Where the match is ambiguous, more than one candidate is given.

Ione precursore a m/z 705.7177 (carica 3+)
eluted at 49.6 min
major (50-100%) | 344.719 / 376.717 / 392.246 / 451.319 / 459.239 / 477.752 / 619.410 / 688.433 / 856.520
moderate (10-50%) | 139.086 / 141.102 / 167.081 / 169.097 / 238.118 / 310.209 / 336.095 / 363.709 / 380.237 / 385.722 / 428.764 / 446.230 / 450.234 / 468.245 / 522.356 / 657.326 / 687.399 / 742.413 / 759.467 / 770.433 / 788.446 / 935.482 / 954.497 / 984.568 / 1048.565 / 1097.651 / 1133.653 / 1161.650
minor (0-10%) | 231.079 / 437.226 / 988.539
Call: (tmtpro)-SPPTTM(ox)LLPAS(ph)PAK(tmtpro), 99%
Mods: a TMTpro tag on the N-terminus, oxidation on M6, phosphorylation on S11 and a TMTpro tag on K14 | Precursor neutral mass: 2114.131 Da | Order not fixed by the main ion series: P2-T4, P9-S11
Fragment ions:
  451.319 y1
  522.356 y2
  619.410 y3
  310.209 y3++
  954.497 y6
  477.752 y6++
  392.246 b1
  687.399 b4
  788.446 b5
  935.482 b6
  1048.565 b7
  1161.650 b8
  688.433 y4-H3PO4
  344.719 y4-H3PO4++
  759.467 y5-H3PO4
  380.237 y5-H3PO4++
  856.520 y6-H3PO4
  428.764 y6-H3PO4++
  770.433 b5-H2O
  984.568 b7-CH4SO
  1097.651 b8-CH4SO
  1133.653 a8
  141.102 internal PA-CO
  169.097 internal PA
  336.095 internal PAS(ph)
  657.326 internal PPTTM(ox)L

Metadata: The sample was sourced from Homo sapiens. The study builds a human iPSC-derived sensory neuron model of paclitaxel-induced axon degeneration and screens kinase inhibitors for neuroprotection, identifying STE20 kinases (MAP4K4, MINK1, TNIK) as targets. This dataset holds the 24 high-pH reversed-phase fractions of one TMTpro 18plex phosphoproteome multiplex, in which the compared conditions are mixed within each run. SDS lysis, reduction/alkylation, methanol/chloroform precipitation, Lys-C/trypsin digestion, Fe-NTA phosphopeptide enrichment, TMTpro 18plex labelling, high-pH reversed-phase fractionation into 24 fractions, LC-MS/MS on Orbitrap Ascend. Sample details: run type: fraction series; extract: Fe-NTA phosphopeptide enrichment; fraction: 23. Digested with trypsin. The peptide ions were fragmented by HCD; the mass spectrometer was Orbitrap Ascend.